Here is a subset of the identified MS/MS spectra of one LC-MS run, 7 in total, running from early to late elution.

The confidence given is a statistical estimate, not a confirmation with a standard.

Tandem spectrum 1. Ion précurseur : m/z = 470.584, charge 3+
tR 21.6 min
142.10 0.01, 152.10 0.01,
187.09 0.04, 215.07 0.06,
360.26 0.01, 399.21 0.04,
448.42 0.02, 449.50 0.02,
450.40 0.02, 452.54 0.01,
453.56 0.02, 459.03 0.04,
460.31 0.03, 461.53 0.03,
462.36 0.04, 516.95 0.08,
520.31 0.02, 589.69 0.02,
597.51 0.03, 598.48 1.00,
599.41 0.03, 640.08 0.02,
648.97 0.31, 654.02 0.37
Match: LTYIRNENTGTK, fairly confident
Mods: none
Chemical formula: C60H100N18O21
From protein: Uracil phosphoribosyltransferase (upp, P39149)
Annotated peaks: {"598.48": "y10(2+)", "648.97": "y11(2+)", "516.95": "y9(2+)", "215.07": "b2", "187.09": "a2", "460.31": "y8(2+)"}

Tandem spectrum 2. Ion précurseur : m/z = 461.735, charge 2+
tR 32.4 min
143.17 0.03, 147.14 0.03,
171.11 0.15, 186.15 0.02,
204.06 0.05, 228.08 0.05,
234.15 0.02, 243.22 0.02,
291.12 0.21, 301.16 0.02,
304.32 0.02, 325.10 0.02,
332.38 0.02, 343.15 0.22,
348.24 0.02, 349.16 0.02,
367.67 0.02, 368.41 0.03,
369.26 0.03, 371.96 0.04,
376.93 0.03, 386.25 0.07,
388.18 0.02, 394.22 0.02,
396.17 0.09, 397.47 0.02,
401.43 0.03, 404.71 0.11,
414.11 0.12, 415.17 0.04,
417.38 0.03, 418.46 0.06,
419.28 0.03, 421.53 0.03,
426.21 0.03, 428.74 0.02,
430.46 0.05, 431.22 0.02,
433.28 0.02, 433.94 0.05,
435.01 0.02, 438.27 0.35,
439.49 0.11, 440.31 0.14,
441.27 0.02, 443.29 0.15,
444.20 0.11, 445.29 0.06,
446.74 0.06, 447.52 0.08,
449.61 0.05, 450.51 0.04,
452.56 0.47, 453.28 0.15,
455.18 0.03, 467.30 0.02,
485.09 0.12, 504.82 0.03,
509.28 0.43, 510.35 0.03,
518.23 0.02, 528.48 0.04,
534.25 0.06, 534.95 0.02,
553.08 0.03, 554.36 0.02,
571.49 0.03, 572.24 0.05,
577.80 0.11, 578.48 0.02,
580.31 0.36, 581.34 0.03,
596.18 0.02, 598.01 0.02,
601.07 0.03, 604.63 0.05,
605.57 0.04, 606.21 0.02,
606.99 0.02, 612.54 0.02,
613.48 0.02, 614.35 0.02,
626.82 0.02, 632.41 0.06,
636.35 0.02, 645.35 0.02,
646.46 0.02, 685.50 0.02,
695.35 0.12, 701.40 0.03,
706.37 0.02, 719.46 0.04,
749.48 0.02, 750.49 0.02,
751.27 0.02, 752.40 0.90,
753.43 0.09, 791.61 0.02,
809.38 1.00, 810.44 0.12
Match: LGGDAAFSGK, confident
Mods: none
Chemical formula: C40H63N11O14
From protein: Uncharacterized sugar kinase YdjE (ydjE, O34768)
Annotated peaks: {"809.38": "y9", "752.40": "y8", "452.56": "p-H2O(2+)", "509.28": "y5", "580.31": "y6", "438.27": "y4", "343.15": "b4", "291.12": "y3", "171.11": "b2", "485.09": "b6", "414.11": "b5", "695.35": "y7", "810.44": "y9 M+1", "396.17": "b5-H2O", "753.43": "y8 M+1", "204.06": "y2", "228.08": "b3", "415.17": "b5 M+1", "510.35": "y5 M+1", "581.34": "y6 M+1", "143.17": "a2", "147.14": "y1", "701.40": "b8-H2O", "325.10": "b4-H2O", "467.30": "b6-H2O", "614.35": "b7-H2O"}

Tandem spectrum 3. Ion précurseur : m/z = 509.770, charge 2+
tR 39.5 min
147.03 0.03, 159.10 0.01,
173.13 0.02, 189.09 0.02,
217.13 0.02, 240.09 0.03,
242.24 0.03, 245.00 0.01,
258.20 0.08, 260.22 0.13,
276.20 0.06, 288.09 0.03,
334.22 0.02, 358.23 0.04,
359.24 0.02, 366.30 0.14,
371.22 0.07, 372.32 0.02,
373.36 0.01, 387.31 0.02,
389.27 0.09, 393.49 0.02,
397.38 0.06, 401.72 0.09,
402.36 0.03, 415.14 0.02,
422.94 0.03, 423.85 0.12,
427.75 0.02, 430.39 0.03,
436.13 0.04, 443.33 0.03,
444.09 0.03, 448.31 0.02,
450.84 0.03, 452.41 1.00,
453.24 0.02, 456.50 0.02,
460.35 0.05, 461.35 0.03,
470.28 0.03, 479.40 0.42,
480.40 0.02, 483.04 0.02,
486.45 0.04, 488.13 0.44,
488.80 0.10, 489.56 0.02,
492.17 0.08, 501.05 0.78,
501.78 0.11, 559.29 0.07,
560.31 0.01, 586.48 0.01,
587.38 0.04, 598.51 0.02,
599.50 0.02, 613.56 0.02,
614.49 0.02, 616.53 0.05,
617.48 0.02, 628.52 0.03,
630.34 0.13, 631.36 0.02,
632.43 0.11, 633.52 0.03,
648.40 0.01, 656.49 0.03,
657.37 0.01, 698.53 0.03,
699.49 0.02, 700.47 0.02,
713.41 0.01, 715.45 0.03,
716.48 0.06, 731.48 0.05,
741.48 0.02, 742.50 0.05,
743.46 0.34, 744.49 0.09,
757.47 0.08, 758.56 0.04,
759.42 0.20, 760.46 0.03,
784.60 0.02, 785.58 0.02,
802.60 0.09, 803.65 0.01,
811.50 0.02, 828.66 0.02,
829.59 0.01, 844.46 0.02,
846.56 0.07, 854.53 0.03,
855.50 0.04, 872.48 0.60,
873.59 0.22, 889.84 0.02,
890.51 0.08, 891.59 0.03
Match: DTWRALEK, confident
Mods: none
Chemical formula: C45H71N13O14
From protein: Glyoxal reductase (yvgN, O32210)
Annotated peaks: {"452.41": "y7(2+)", "501.05": "p-H2O(2+)", "872.48": "b7", "743.46": "b6", "873.59": "b7 M+1", "630.34": "b5", "744.49": "b6 M+1", "802.60": "y6", "389.27": "y3", "401.72": "y6(2+)", "258.20": "y2-H2O", "559.29": "b4", "371.22": "y3-H2O", "276.20": "y2", "460.35": "y4", "855.50": "b7-NH3", "715.45": "a6", "854.53": "b7-H2O", "217.13": "b2", "631.36": "b5 M+1", "189.09": "a2", "560.31": "b4 M+1", "803.65": "y6 M+1"}

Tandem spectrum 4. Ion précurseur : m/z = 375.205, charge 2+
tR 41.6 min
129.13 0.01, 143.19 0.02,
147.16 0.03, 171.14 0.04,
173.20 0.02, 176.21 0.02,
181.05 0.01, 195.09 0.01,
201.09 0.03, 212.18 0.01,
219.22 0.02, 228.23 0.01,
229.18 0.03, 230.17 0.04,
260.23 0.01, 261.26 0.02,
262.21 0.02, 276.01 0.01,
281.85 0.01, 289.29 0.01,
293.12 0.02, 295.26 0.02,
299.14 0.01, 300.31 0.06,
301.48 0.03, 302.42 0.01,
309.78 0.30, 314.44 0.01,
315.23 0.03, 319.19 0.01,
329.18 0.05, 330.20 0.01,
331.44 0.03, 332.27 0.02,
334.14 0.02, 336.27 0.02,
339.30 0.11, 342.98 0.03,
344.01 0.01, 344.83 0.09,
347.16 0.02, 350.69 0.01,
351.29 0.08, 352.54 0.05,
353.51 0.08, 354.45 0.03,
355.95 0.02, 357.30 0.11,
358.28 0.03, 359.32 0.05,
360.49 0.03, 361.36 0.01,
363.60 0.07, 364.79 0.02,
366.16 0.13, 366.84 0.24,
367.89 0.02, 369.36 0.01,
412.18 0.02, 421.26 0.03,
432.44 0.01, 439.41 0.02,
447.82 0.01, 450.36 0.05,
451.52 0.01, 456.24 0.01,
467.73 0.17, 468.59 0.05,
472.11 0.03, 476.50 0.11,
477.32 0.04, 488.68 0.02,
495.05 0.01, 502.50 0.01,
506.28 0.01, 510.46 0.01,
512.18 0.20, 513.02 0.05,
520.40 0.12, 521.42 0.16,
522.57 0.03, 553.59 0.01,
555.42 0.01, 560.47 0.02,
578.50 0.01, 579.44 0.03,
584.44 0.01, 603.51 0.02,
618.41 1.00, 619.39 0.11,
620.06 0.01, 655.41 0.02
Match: MPAGVFK, confident
Mods: none
Chemical formula: C35H56N8O8S
From protein: Menaquinol:cytochrome c reductase cytochrome c subunit (qcrC, P46913)
Annotated peaks: {"618.41": "y6", "309.78": "y6(2+)", "521.42": "y5", "366.16": "p-H2O(2+)", "619.39": "y6 M+1", "339.30": "b4-H2O", "357.30": "b4", "300.31": "b3", "450.36": "y4", "147.16": "y1", "358.28": "b4 M+1", "229.18": "b2", "522.57": "y5 M+1", "603.51": "b6", "261.26": "y5(2+)", "451.52": "y4 M+1"}

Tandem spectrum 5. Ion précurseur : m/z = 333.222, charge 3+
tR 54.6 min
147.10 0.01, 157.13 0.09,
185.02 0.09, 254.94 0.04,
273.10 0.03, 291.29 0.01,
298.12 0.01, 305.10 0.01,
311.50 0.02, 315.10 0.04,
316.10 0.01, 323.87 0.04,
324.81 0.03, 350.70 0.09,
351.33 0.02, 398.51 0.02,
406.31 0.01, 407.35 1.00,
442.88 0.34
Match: LAIGLLRNK, confident
Mods: none
Chemical formula: C45H84N14O11
From protein: Ribonuclease J1 (rnjA, Q45493)
Annotated peaks: {"407.35": "y7(2+)", "442.88": "y8(2+)", "185.02": "b2", "350.70": "y6(2+)", "157.13": "a2"}

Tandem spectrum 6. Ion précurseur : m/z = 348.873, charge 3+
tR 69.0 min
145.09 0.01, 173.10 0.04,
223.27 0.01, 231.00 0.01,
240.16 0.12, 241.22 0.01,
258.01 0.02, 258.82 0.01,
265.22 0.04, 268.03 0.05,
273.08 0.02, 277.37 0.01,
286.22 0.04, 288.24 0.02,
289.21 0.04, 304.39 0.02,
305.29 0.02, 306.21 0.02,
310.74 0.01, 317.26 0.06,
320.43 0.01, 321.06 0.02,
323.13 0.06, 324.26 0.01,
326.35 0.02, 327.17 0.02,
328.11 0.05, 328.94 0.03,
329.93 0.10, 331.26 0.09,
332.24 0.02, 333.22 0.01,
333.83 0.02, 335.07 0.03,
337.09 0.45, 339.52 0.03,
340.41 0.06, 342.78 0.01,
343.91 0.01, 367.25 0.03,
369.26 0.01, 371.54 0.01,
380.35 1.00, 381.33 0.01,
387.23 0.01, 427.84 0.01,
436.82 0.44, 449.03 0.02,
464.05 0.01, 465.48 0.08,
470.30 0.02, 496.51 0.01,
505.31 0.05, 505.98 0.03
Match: DGLTEILRK, confident
Mods: none
Chemical formula: C45H81N13O15
From protein: Uncharacterized protein YloU (yloU, O34318)
Annotated peaks: {"380.35": "y6(2+)", "436.82": "y7(2+)", "329.93": "y5(2+)", "465.48": "y8(2+)", "173.10": "b2", "265.22": "y4(2+)"}

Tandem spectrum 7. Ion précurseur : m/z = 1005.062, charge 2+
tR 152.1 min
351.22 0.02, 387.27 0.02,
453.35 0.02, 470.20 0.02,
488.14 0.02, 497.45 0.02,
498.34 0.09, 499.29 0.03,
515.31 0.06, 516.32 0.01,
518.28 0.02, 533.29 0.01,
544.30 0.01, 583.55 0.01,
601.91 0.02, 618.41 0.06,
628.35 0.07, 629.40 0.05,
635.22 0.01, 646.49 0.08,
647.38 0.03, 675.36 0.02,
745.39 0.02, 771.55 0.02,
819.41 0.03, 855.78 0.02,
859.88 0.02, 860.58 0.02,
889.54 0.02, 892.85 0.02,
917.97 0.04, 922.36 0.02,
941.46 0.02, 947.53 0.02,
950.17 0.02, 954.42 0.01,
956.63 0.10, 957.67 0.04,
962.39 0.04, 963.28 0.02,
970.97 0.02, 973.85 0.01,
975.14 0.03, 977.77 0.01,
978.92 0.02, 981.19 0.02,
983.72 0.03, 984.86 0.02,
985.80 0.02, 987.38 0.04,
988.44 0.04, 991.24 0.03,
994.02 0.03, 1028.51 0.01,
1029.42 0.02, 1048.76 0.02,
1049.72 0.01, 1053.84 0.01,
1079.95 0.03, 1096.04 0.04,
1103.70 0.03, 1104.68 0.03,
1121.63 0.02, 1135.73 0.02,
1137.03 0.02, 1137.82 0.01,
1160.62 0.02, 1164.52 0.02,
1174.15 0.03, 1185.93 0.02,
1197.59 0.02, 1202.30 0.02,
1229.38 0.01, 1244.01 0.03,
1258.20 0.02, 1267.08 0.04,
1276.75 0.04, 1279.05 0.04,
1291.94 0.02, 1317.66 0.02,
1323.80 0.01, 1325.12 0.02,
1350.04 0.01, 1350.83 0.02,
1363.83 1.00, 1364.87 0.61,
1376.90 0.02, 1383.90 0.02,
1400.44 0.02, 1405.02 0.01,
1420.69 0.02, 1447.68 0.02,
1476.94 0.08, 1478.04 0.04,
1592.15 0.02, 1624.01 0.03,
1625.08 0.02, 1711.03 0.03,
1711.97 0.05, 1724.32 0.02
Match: QGISFIPYFPLASGLLTGK, confident
Mods: none
Chemical formula: C97H149N21O25
From protein: Uncharacterized oxidoreductase YccK (yccK, P46905)
Annotated peaks: {"1363.83": "y13", "1364.87": "y13 M+1", "956.63": "y10", "1476.94": "y14", "646.49": "b6", "628.35": "b6-H2O", "515.31": "b5-H2O", "618.41": "a6", "1478.04": "y14 M+1", "957.67": "y10 M+1", "647.38": "b6 M+1", "1103.70": "y11", "1624.01": "y15", "1711.03": "y16", "1625.08": "y15 M+1"}

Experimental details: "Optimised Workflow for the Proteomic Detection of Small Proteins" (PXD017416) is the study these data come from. Species: Bacillus subtilis subsp. subtilis str. 168. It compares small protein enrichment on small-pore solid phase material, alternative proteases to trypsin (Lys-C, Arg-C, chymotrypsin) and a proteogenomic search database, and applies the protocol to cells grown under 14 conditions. Sample details: strain: 168 trp+; material: cells; extract: Lys-C digest; method: LTQ Orbitrap Elite, CID. Peptides were generated by digestion with trypsin. Fragmented by CID. Fragments were measured at unit resolution, so match them within 0.5 m/z.